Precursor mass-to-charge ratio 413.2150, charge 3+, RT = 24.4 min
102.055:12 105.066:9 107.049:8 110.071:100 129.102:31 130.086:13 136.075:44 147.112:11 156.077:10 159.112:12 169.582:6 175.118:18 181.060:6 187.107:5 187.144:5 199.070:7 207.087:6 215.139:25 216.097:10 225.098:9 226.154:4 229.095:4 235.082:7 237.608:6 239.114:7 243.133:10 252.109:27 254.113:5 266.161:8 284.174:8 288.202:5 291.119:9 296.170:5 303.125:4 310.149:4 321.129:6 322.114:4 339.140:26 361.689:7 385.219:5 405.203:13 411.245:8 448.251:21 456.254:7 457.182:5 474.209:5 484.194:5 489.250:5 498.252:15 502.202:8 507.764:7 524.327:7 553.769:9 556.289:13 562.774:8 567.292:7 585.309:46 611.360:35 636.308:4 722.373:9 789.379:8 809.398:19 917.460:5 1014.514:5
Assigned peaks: {"175.118": "y1 +R", "448.251": "y4 +SSV", "585.309": "y5 +H", "722.373": "y6 +H", "361.689": "y6²⁺", "809.398": "y7 +S", "405.203": "y7²⁺", "498.252": "y9²⁺ +SV", "562.774": "y10²⁺ +E", "243.133": "b2 +LE", "489.250": "y9-H2O²⁺", "553.769": "y10-H2O²⁺", "215.139": "a2", "102.055": "E immonium", "110.071": "H immonium"}
Assignment: LESVSHHSSVR [0.99]
Elemental formula: C51H84N18O18
Cleavages seen: 7 of 10
Precursor neutral mass: 1236.623 Da
Residues the ladder does not order: S3-V4, S8-V10

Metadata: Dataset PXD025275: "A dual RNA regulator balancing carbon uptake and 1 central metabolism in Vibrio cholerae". The biological source of the sample is Vibrio cholerae O1 biovar El Tor str. N16961. Conditions of this sample: material: cell lysate immunoprecipitate; genotype: wild type with SPA-tagged vcdP over-expression plasmid; treatment: anti-FLAG pull-down; medium: LB; time: mid-log phase. enzyme=trypsin. Spectra from Q Exactive Plus, fragmentation method HCD.